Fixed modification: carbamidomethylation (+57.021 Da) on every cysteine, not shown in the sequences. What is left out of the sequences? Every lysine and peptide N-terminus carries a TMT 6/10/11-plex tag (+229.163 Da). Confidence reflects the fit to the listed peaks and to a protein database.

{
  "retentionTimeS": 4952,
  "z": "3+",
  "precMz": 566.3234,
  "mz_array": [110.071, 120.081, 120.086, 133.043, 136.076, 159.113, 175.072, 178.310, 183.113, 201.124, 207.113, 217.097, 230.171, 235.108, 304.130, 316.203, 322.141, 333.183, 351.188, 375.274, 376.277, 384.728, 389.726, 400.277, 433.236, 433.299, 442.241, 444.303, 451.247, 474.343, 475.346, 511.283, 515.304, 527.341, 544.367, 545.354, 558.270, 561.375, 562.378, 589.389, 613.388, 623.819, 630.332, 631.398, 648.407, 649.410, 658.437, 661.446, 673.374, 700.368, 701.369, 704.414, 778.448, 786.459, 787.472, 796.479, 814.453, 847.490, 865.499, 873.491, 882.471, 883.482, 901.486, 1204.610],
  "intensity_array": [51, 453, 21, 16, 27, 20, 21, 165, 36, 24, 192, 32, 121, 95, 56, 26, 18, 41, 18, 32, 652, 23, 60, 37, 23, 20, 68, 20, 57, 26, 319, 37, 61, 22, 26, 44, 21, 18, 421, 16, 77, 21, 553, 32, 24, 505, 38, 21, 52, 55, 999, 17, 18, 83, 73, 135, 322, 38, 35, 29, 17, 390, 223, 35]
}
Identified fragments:
376.277 y(1)
475.346 y(2)
562.378 y(3)
649.410 y(4)
796.479 y(5)
433.236 y(10)+++
400.277 b(2)
515.304 b(3)
630.332 b(4)
701.369 b(5)
814.453 b(6)
901.486 b(7)
544.367 y(3)-H2O
545.354 y(3)-NH3
631.398 y(4)-H2O
316.203 y(4)-H2O++
865.499 y(6)-H2O
883.482 b(7)-H2O
1204.610 b(10)-H2O
673.374 a(5)
786.459 a(6)
873.491 a(7)
175.072 int SS
183.113 int IS-H2O
201.124 int IS
207.113 int SF-CO
217.097 int SF-H2O
235.108 int SF
304.130 int SFS-H2O
322.141 int SFS
120.081 imm F
230.171 tag ion
Plausible peptides:
#1 GLDDAISFSSVK (99%)
PTMs: only the fixed ones
Chemical formula: C70[13C]8H127N15[15N]2O24
Bond coverage: 10 of 11
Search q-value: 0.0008
Order not fixed by the main ion series: G1-L2

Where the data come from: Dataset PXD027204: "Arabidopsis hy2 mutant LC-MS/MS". The sample was sourced from Arabidopsis thaliana. Experimental condition: strain: Col-4; material: seedlings; genotype: wild type; medium: half-strength Murashige and Skoog, 1% sucrose, agar; fraction: 5. The digest was prepared with trypsin. The fragmentation method was HCD, and the measurements were made on Orbitrap Fusion Lumos.